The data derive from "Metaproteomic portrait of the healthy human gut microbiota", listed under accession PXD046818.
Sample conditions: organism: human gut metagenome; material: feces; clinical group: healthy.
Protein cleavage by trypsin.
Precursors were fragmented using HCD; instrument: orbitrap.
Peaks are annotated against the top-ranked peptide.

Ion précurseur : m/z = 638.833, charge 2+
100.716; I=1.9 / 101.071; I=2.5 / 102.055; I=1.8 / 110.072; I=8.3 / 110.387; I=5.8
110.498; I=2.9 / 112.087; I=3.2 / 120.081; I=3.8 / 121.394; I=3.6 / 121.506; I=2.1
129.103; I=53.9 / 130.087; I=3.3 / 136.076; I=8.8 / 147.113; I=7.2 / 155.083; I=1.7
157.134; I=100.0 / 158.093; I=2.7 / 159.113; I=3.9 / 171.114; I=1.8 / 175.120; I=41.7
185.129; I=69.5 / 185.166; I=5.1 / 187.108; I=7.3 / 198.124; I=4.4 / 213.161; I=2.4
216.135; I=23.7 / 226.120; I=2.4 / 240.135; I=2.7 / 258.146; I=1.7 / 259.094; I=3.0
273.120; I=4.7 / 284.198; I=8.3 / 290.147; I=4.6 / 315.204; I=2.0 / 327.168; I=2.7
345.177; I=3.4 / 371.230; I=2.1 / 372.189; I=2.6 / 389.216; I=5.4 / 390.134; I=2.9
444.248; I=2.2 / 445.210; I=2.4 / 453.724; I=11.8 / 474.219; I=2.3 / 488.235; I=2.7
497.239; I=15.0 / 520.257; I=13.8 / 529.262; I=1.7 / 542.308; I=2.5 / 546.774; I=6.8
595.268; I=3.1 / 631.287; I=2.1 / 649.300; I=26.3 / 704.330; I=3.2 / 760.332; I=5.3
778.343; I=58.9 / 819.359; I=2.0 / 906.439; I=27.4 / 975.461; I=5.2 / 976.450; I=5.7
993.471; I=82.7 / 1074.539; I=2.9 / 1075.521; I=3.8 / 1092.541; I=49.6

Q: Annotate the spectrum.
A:
* 175.120 = y(1)
* 290.147 = y(2)
* 389.216 = y(3)
* 520.257 = y(4)
* 649.300 = y(5)
* 778.343 = y(6)
* 906.439 = y(7)
* 453.724 = y(7)^2
* 993.471 = y(8)
* 497.239 = y(8)^2
* 1092.541 = y(9)
* 546.774 = y(9)^2
* 185.129 = b(2)
* 284.198 = b(3)
* 371.230 = b(4)
* 158.093 = y(1)-17
* 273.120 = y(2)-17
* 372.189 = y(3)-17
* 631.287 = y(5)-18
* 760.332 = y(6)-18
* 445.210 = y(7)-17^2
* 975.461 = y(8)-18
* 976.450 = y(8)-17
* 488.235 = y(8)-18^2
* 1074.539 = y(9)-18
* 1075.521 = y(9)-17
* 157.134 = a(2)
* 159.113 = int(VS-28)
* 185.166 = int(IV-28)
* 187.108 = int(VS)
* 198.124 = int(SK-18)
* 213.161 = int(IV)
* 216.135 = int(SK)
* 240.135 = int(KE-18)
* 258.146 = int(KE)
* 259.094 = int(EE)
* 315.204 = int(VSK)
* 327.168 = int(SKE-18)
* 345.177 = int(SKE)
* 390.134 = int(EEM)
* 444.248 = int(VSKE)
* 474.219 = int(SKEE)
* 102.055 = immonium E
* 112.087 = immonium R-17

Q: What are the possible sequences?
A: AIVSKEEMVDR
Assignment confidence: very high, 99%

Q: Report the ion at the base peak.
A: The identity of the m/z 157.134 peak is a(2): the first 2 residues (AI), charge 1+, minus CO.

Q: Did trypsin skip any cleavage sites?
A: After K5; 1 in total.

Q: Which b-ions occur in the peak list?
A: b2, b3 and b4.